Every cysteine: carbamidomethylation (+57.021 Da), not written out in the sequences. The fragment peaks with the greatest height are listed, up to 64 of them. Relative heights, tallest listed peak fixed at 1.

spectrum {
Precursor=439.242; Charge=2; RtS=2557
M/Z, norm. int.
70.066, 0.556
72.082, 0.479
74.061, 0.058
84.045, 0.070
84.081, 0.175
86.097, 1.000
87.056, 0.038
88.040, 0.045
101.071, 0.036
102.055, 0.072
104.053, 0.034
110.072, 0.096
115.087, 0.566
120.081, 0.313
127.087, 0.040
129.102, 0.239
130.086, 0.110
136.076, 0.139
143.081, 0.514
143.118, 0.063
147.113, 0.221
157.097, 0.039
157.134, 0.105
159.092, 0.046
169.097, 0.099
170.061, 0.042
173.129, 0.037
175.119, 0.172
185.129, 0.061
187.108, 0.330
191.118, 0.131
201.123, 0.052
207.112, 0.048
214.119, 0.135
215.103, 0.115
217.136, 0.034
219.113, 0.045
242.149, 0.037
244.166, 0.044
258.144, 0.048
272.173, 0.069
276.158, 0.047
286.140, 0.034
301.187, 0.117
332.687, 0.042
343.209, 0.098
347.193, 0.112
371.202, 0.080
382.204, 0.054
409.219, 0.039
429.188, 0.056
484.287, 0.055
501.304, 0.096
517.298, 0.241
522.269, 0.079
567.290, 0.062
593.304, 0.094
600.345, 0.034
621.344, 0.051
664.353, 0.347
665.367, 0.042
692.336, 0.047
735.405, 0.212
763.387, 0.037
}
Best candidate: AAAFGLAEK
Probability correct: 99%
Matched intensity: 52% | Backbone bonds with an ion: 6 of 8 | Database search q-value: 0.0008 | Observed mass: 876.469 Da
Peak assignments: 147.113 -> y1, 276.158 -> y2, 347.193 -> y3, 517.298 -> y5, 332.687 -> y6++, 735.405 -> y7, 143.081 -> b2, 214.119 -> b3, 129.102 -> y1-H2O, 130.086 -> y1-NH3, 258.144 -> y2-H2O, 115.087 -> a2, 157.134 -> int. LA-CO, 185.129 -> int. LA, 191.118 -> int. AF-CO, 219.113 -> int. AF, 242.149 -> int. GLA, 84.045 -> Imm-E-H2O, 84.081 -> Imm-K-NH3, 86.097 -> Imm-L/I, 102.055 -> Imm-E, 120.081 -> Imm-F

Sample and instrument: The sample was taken from Methylocystis hydrogenophila. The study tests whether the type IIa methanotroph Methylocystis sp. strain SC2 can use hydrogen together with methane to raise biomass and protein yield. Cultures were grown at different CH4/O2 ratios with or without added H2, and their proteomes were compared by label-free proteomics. Recorded for this sample: strain: SC2; material: cells. The digesting enzyme was trypsin. The data come from Q Exactive.